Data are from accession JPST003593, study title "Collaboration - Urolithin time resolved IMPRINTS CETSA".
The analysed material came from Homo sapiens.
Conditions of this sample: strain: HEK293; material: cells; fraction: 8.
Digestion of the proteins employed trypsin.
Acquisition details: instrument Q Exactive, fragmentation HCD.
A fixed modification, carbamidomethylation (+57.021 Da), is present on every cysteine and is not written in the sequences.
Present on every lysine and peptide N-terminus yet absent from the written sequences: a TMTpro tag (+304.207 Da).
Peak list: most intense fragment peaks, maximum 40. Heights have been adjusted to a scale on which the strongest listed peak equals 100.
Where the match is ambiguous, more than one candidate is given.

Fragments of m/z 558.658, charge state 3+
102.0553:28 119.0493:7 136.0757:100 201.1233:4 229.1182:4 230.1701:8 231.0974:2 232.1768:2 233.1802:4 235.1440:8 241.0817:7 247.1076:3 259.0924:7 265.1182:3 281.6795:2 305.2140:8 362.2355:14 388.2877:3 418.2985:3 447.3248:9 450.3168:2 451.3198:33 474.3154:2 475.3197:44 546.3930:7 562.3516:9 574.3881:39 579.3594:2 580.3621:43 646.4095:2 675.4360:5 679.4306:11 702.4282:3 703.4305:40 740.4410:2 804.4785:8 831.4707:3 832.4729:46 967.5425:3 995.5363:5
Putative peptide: GLVEEYVEK
Est. probability: 0.99
Modifications: only the fixed ones
Molecular formula: C64[13C]14H126N12[15N]4O23
Monoisotopic mass: 1672.9533 Da
Backbone bonds with an ion: 8 of 8
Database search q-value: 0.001
Taxon: Homo sapiens
Precursor neutral mass: 1672.952 Da
Order taken from the database: none
Peak assignments:
y1 451.3198
y2 580.3621
y3 679.4306
b1 362.2355
b2 475.3197
b3 574.3881
b4 703.4305
b5 832.4729
b6 995.5363
y2-H2O 562.3516
y2-H2O 2+ 281.6795
a2 447.3248
a3 546.3930
a4 675.4360
a5 804.4785
a6 967.5425
int. VE-CO 201.1233
int. VE 229.1182
int. EE-CO 231.0974
int. EE-H2O 241.0817
int. EE 259.0924
immonium E 102.0553
immonium Y 136.0757
whole tag 305.2140